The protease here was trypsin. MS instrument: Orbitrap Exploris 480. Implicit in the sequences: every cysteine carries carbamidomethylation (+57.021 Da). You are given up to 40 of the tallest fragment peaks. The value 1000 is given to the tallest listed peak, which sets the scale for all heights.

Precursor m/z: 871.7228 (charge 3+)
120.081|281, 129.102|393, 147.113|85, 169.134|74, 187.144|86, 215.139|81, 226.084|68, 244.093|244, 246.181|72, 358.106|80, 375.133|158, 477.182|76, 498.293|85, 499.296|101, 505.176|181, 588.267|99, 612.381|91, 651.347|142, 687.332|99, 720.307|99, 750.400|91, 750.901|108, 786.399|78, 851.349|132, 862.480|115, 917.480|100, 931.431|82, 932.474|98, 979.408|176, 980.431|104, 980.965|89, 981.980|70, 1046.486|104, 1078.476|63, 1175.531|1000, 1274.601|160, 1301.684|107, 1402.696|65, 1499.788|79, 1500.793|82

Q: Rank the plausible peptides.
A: QDMFMVDENTKVPVQMMNNEGR (confidence 0.99)

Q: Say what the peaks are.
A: [(720.307, "y6+"), (851.349, "y7+ +M"), (979.408, "y8+ +Q"), (1078.476, "y9+ +V"), (1175.531, "y10+ +P"), (588.267, "y10++"), (1274.601, "y11+ +V"), (1402.696, "y12+ +K"), (931.431, "y16++"), (980.965, "y17++ +V"), (1046.486, "y18++ +M"), (244.093, "b2+ +QD"), (375.133, "b3+ +M"), (226.084, "b2-H2O+"), (358.106, "b3-NH3+"), (505.176, "b4-NH3+"), (120.081, "immonium F")]

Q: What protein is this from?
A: Thyroxine-binding globulin (LOC127375470, A0A8P4KNY5), residues 227 to 248.

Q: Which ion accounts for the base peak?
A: The signal at m/z 1175.531 corresponds to y10+, namely the last 10 residues (PVQMMNNEGR), charge 1+.

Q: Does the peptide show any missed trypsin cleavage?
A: 1, C-terminal to K11.

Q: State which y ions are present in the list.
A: y6, y7, y8, y9, y10, y11, y12, y16, y17 and y18.